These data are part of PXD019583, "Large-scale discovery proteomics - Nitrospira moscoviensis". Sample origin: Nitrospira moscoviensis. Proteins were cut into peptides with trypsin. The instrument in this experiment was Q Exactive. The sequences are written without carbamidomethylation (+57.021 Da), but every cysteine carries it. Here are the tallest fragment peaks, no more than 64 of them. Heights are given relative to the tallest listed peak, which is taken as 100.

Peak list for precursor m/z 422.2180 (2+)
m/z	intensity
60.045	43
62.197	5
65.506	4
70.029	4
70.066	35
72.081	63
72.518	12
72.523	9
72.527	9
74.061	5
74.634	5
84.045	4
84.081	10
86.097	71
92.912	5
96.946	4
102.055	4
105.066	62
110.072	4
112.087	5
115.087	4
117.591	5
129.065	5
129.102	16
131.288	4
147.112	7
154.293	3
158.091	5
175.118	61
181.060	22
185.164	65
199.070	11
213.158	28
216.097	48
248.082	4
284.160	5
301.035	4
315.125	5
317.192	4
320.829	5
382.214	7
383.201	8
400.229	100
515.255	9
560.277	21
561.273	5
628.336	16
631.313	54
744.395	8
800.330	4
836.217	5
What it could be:
1. SQLDPQR, probability 0.99
Modified residues: none; Calculated monoisotopic mass: 842.4246 Da; Precursor error: -3.8 ppm; Intensity explained: 46%; Bond coverage: 4 of 6; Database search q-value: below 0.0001; Protein's organism: Nitrospira moscoviensis; Order not shown by the fragments: S1-Q2, P5-Q6
Fragment annotation:
60.045	43	a1
62.197	5	unassigned
65.506	4	unassigned
70.029	4	unassigned
70.066	35	imm P
72.081	63	unassigned
72.518	12	unassigned
72.523	9	unassigned
72.527	9	unassigned
74.061	5	unassigned
74.634	5	unassigned
84.045	4	imm Q-NH3
84.081	10	unassigned
86.097	71	imm L/I
92.912	5	unassigned
96.946	4	unassigned
102.055	4	unassigned
105.066	62	unassigned
110.072	4	unassigned
112.087	5	imm R-NH3
115.087	4	unassigned
117.591	5	unassigned
129.065	5	unassigned
129.102	16	unassigned
131.288	4	unassigned
147.112	7	unassigned
154.293	3	unassigned
158.091	5	y1-NH3
175.118	61	y1
181.060	22	unassigned
185.164	65	unassigned
199.070	11	b2-NH3
213.158	28	unassigned
216.097	48	b2
248.082	4	unassigned
284.160	5	unassigned
301.035	4	unassigned
315.125	5	unassigned
317.192	4	unassigned
320.829	5	unassigned
382.214	7	y3-H2O
383.201	8	y3-NH3
400.229	100	y3
515.255	9	y4
560.277	21	unassigned
561.273	5	unassigned
628.336	16	y5
631.313	54	unassigned
744.395	8	unassigned
800.330	4	unassigned
836.217	5	unassigned
Probable co-eluting peptide: VLAGGEAAR (2+), giving b2 at 213.16; y3 at 317.19; y6 at 560.28; y7 at 631.31; y8 at 744.40